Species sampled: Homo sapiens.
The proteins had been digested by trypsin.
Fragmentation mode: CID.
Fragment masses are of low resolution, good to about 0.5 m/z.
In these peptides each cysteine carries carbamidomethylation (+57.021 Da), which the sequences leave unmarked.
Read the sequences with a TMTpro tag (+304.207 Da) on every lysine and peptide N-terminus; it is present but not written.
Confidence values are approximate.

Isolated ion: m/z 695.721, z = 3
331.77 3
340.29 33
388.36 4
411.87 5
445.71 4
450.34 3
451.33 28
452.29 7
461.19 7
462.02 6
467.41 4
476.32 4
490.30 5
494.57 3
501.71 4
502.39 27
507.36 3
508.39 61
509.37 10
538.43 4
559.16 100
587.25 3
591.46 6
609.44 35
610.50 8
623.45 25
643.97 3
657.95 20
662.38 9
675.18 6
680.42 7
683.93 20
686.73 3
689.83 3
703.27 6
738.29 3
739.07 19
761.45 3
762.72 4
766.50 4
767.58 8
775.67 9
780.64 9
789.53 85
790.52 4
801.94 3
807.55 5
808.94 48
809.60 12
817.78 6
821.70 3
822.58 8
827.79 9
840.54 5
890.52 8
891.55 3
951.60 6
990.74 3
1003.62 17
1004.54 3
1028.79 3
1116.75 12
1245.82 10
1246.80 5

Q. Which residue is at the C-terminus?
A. It is lysine (K).

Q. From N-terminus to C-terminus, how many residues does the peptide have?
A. Length: 13 residues.

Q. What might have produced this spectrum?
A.
- VDLEELIECATGK (secure)

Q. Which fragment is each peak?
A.
451.33 y1
452.29 y1+i
502.39 b6^2
508.39 y2
509.37 y2+i
559.16 b7^2
591.46 y3-H2O
609.44 y3
610.50 y3+i
623.45 b8^2
662.38 y4-H2O or y9^2
680.42 y4
739.07 b10^2
761.45 b4
780.64 b11-H2O^2
789.53 b11^2
808.94 b12-H2O^2
822.58 y5-H2O
840.54 y5
890.52 b5
891.55 b5+i
1003.62 b6
1004.54 b6+i
1116.75 b7
1245.82 b8
1246.80 b8+i

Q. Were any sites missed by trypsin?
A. None present.